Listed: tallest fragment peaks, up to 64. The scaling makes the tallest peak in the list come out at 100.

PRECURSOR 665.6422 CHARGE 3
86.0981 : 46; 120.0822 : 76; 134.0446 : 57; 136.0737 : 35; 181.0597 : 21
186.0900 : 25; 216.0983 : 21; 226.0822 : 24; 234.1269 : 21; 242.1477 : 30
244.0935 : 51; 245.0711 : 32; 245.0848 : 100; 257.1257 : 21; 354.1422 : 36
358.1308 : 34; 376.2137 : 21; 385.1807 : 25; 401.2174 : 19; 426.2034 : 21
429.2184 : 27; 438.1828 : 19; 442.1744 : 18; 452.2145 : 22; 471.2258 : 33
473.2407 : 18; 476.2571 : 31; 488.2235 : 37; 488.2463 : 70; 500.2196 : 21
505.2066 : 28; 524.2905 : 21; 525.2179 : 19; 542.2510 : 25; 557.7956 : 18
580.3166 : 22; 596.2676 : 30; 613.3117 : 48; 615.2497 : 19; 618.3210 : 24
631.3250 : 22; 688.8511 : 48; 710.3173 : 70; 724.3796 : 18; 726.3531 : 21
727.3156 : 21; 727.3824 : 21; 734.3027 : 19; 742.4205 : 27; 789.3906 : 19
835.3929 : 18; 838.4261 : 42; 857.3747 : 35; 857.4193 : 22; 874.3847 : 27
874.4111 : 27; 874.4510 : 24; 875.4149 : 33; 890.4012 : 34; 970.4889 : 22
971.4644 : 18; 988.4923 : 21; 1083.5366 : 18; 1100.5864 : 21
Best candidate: NENLAANFLLQQNFDED
Match probability: 0.90
Other contenders: none
Modified residues: none | Theoretical neutral mass: 1993.9017 Da | Intensity explained: 32% | Bonds covered: 7 of 16 | Species: Homo sapiens | Observed mass: 1993.905 Da | Residues whose order the peaks leave open: N1-E2, A6-F8, Q11-E16
What each peak is:
m/z 134.0446: y1
m/z 244.0935: b2
m/z 358.1308: b3
m/z 471.2258: b4
m/z 542.2510: b5
m/z 874.4111: b8
m/z 1100.5864: b10
m/z 226.0822: b2-H2O
m/z 596.2676: b6-NH3
m/z 710.3173: b7-NH3
m/z 857.3747: b8-NH3
m/z 1083.5366: b10-NH3
m/z 216.0983: a2
m/z 257.1257: int(AAN)
m/z 505.2066: int(QNFD)
m/z 86.0981: imm. L/I
m/z 120.0822: imm. F

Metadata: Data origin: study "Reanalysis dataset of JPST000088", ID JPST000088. Organism(s): Homo sapiens. Proteins were proteolysed with trypsin. MS/MS acquired on TripleTOF 5600.